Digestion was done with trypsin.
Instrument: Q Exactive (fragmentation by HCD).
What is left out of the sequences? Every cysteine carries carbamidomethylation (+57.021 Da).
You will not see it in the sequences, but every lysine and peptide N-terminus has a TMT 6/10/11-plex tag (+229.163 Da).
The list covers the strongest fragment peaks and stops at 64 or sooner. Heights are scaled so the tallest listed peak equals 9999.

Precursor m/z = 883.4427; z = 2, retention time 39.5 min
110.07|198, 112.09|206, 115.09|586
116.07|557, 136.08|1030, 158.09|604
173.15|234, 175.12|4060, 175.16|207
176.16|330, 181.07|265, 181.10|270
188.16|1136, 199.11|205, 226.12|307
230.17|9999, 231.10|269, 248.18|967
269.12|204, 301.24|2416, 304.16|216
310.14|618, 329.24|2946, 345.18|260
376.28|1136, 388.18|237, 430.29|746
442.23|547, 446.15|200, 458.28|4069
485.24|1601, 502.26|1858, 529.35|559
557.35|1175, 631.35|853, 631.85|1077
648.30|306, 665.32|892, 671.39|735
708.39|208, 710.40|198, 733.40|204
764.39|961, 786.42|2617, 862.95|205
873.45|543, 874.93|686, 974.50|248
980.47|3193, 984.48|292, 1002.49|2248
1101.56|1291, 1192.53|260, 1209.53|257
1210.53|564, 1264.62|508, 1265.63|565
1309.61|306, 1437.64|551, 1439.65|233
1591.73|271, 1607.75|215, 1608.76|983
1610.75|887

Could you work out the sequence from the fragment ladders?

Precursor: m/z 883.4427; charge: 2+; neutral mass: 1764.871 Da.

The y series is read from the C-terminus and starts from water plus a proton (19.018):
y1 175.12: +156.10 = R
y2 304.16: +129.04 = E
y4 502.26: +198.10 = possibly P + T (order not shown)
y5 665.32: +163.06 = Y
y6 764.39: +99.07 = V
y8 980.47: +216.08 = possibly D + T, or E + S (order not shown)
y10 1209.53: +229.06 = possibly D + N (order not shown)
y12 1437.64: +228.11 = possibly D + L/I, or E + V, or M + P (order not shown)
Step from the final y ion to the whole peptide (MH+): 328.24 = V with the terminal +229.16

b ions read from the N-terminal end; the starting point is a proton (1.007):
b1 329.24: +328.23 = V with the terminal +229.16
b2 458.28: +129.04 = E
b3 557.35: +99.07 = V
b4 671.39: +114.04 = N
b5 786.42: +115.03 = D
b6 873.45: +87.03 = S
b7 1002.49: +129.04 = E
b8 1101.56: +99.07 = V
b9 1264.62: +163.06 = Y

Putting the steps together: VEVNDSEVY[198.10 Da]ER. This is not a full sequence.

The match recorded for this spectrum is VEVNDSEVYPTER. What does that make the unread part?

- PT: calculated 198.100, observed 198.10
Total: 1764.873 Da calculated, 1764.871 Da from the precursor.

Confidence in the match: 0.99
Annotated peaks: {"R-NH3 immonium": 112.09, "Y immonium": 136.08, "y1-NH3": 158.09, "y1": 175.12, "internal PT-H2O": 181.10, "internal PT": 199.11, "intact tag": 230.17, "internal TE": 231.10, "a1": 301.24, "y2": 304.16, "b1": 329.24, "y3-NH3": 388.18, "a2": 430.29, "internal NDSE": 446.15, "b2": 458.28, "y4-NH3": 485.24, "y4": 502.26, "a3": 529.35, "b3": 557.35, "y5-NH3": 648.30, "y5": 665.32, "b4": 671.39, "y6": 764.39, "b5": 786.42, "b6": 873.45, "p-NH3²⁺": 874.93, "a7": 974.50, "y8": 980.47, "b7-H2O": 984.48, "b7": 1002.49, "b8": 1101.56, "y10": 1209.53, "b9": 1264.62, "b9 iso1": 1265.63, "y12": 1437.64}